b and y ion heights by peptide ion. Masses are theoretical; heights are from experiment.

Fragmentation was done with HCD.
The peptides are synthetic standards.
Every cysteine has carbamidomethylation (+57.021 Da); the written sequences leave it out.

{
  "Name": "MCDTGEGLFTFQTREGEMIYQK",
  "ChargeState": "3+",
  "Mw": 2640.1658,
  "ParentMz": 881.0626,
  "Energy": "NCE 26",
  "mzs": [147.113, 275.171, 292.078, 407.105, 438.235, 508.153, 565.174, 691.840, 694.217, 765.375, 815.898, 868.423, 889.433, 945.975, 974.485, 1039.007, 1067.517, 1118.041, 1153.567, 1175.555, 1255.570, 1529.742],
  "intensities": [6, 5, 41, 16, 11, 12, 4, 5, 5, 6, 14, 4, 35, 8, 63, 20, 53, 48, 4, 100, 22, 3],
  "ann": ["y1+", "y2+", "b2+", "b3+", "y3+", "b4+", "b5+", "y11++", "b6+", "y12++", "y13++", "y7+", "y14++", "y15++", "y16++", "y17++", "y18++", "y19++", "y9+", "y20++", "y21++", "y12+"]
}

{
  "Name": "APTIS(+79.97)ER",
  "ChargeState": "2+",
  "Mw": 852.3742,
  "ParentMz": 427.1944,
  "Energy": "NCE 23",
  "mzs": [169.097, 175.119, 270.145, 304.162, 343.149, 383.229, 391.676, 471.160, 584.244, 685.292, 782.344],
  "intensities": [20, 4, 6, 6, 9, 1, 100, 12, 5, 31, 5],
  "ann": ["b2+", "y1+", "b3+", "y2+", "y5++", "b4+", "y6++", "y3+", "y4+", "y5+", "y6+"]
}

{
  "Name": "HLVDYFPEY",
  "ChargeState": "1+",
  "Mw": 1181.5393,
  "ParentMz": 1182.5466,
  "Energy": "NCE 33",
  "mzs": [251.150, 350.219, 408.177, 465.246, 555.245, 628.309, 775.377, 872.430, 1001.473],
  "intensities": [100, 27, 29, 65, 7, 52, 40, 1, 2],
  "ann": ["b2+", "b3+", "y3+", "b4+", "y4+", "b5+", "b6+", "b7+", "b8+"]
}

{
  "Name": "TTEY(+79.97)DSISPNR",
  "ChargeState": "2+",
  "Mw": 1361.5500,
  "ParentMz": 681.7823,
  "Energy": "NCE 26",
  "mzs": [175.119, 203.103, 289.162, 332.145, 386.215, 473.247, 575.175, 580.735, 586.331, 631.258, 673.363, 690.202, 777.234, 788.390, 890.318, 977.350, 1031.419, 1160.462, 1261.510],
  "intensities": [4, 23, 1, 4, 56, 100, 9, 28, 12, 18, 16, 9, 7, 22, 5, 4, 41, 40, 2],
  "ann": ["y1+", "b2+", "y2+", "b3+", "y3+", "y4+", "b4+", "y9++", "y5+", "y10++", "y6+", "b5+", "b6+", "y7+", "b7+", "b8+", "y8+", "y9+", "y10+"]
}

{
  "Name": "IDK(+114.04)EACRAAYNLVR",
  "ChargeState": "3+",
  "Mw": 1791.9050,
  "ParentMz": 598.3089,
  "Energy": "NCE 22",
  "mzs": [175.119, 229.118, 471.256, 481.780, 494.237, 501.314, 529.756, 561.795, 565.275, 597.314, 600.299, 646.806, 661.835, 664.378, 735.415, 760.370, 782.904, 840.418],
  "intensities": [4, 14, 10, 6, 6, 6, 10, 9, 24, 30, 5, 6, 47, 18, 6, 4, 65, 100],
  "ann": ["y1+", "b2+", "b3+", "y8++", "b7++", "y4+", "b8++", "y9++", "b9++", "y10++", "b4+", "b10++", "y11++", "y5+", "y6+", "b12++", "y12++", "y13++"]
}

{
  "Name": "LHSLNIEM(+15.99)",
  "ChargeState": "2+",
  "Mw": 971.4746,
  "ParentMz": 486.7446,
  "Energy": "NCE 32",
  "mzs": [166.053, 251.150, 295.096, 338.182, 451.266, 565.309, 678.393, 807.436, 859.398],
  "intensities": [100, 41, 8, 16, 4, 41, 24, 9, 2],
  "ann": ["y1+", "b2+", "y2+", "b3+", "b4+", "b5+", "b6+", "b7+", "y7+"]
}

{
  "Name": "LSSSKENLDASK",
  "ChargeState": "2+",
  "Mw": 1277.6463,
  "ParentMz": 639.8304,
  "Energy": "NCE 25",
  "mzs": [147.113, 201.123, 234.145, 305.182, 420.209, 496.256, 539.772, 566.778, 583.288, 632.325, 647.336, 776.378, 904.473, 974.479, 991.505, 1045.516, 1078.537, 1132.548],
  "intensities": [28, 15, 44, 59, 9, 10, 100, 6, 95, 8, 22, 47, 19, 48, 13, 22, 37, 10],
  "ann": ["y1+", "b2+", "y2+", "y3+", "y4+", "y9++", "y10++", "b11++", "y11++", "b6+", "y6+", "y7+", "y8+", "b9+", "y9+", "b10+", "y10+", "b11+"]
}

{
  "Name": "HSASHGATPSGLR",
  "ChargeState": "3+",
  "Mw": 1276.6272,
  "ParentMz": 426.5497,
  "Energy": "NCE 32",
  "mzs": [175.119, 225.098, 260.617, 265.158, 289.128, 296.135, 315.682, 324.646, 345.224, 375.170, 383.167, 432.257, 448.241, 491.757, 520.226, 527.275, 529.309, 570.791, 577.248, 630.357, 648.285, 701.394, 749.333, 758.416],
  "intensities": [13, 15, 47, 24, 87, 3, 2, 35, 6, 6, 16, 25, 10, 3, 2, 1, 100, 10, 2, 23, 4, 16, 2, 39],
  "ann": ["y1+", "b2+", "b5++", "y5++", "b6++", "b3+", "y6++", "b7++", "y3+", "b8++", "b4+", "y4+", "y9++", "y10++", "b5+", "y11++", "y5+", "y12++", "b6+", "y6+", "b7+", "y7+", "b8+", "y8+"]
}